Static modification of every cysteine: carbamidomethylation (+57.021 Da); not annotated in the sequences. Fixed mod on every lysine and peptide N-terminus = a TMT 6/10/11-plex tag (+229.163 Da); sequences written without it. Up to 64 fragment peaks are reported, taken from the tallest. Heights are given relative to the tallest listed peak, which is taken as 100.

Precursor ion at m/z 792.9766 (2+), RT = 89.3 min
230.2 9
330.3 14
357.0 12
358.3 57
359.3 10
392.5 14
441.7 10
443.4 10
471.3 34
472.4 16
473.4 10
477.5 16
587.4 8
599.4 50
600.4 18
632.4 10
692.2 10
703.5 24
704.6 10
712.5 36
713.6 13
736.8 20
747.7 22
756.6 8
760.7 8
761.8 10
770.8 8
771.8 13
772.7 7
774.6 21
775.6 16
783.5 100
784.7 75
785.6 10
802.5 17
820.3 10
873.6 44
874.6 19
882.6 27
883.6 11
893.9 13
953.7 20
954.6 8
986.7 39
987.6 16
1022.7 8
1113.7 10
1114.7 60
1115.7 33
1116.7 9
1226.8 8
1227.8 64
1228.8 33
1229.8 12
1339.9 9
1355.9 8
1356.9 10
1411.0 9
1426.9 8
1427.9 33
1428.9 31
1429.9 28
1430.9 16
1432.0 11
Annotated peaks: y3 (359.3) | y4 (472.4) | y5 (632.4) | y6 (703.5) | y7 (802.5) | y8 (873.6) | y9 (986.7) | y10 (1114.7) | y11 (1227.8) | b1 (358.3) | b2 (471.3) | b3 (599.4) | b4 (712.5) | b5 (783.5) | b6 (882.6) | b7 (953.7) | b8 (1113.7) | b9 (1226.8) | b10 (1339.9) | b11 (1411.0) | a1 (330.3) | a2 (443.4) | b3 isotope (600.4) | y6 isotope (704.6) | b4 isotope (713.6) | y8 isotope (874.6) | b6 isotope (883.6) | b7 isotope (954.6) | y9 isotope (987.6) | y10 isotope (1115.7) | y11 isotope (1228.8)
First choice: QIQLAVACLLAR [secure]
Calculated monoisotopic mass: 1583.9384 Da; Intensity explained: 62%; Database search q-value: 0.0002; Source protein: MoxR protein-like (Synpcc7942_1879, Q31M10); Residues: 30-41; Organism: Synechococcus elongatus; Observed mass: 1583.939 Da; Order not shown by the fragments: none

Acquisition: Sample origin: Synechococcus elongatus PCC 7942 = FACHB-805. Recorded for this sample: strain: PCC 7942; time: dusk; extract: insoluble pellet fraction. The enzyme used for digestion was trypsin. Instrument and fragmentation method: Orbitrap Fusion Lumos, CID. MS2 resolution: low (0.5 m/z tolerance).